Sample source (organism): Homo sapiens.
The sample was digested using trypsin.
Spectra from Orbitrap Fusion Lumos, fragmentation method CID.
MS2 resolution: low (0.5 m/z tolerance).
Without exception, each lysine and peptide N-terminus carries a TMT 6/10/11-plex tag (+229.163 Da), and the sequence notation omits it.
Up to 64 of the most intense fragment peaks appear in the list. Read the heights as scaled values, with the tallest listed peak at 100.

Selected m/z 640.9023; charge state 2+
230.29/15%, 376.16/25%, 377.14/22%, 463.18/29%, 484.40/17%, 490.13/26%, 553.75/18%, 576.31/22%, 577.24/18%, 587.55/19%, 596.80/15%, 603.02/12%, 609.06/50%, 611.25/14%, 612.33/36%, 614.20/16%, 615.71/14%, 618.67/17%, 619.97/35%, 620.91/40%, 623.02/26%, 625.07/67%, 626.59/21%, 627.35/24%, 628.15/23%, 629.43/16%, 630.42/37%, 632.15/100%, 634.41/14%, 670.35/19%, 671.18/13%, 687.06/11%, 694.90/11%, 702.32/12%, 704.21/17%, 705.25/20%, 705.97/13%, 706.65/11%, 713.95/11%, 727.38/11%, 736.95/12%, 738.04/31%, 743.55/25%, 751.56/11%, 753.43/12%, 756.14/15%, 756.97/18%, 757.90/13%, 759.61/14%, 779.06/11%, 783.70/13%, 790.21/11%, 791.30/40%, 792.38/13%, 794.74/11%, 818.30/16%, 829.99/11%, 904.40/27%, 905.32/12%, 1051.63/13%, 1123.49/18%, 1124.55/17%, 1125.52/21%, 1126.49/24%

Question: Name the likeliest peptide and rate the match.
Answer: FLSQLSK
How sure: high, 99%

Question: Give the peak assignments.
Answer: y1 +K 376.16, y2 +S 463.18, y3 +L 576.31, y4 +Q 704.21, y5 +S 791.30, y6 +L 904.40, b1 +F 377.14, b2 +L 490.13, b3 +S 577.24, b4 +Q 705.25, b5 +L 818.30, prec-H2O++ 632.15, y5 M+1 792.38

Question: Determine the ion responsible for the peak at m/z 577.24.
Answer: m/z 577.24 corresponds to b3, i.e. the first 3 residues (FLS), charge 1+.

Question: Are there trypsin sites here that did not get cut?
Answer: Zero.

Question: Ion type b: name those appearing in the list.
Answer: b1, b2, b3, b4 and b5.

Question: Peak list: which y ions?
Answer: y1, y2, y3, y4, y5 and y6.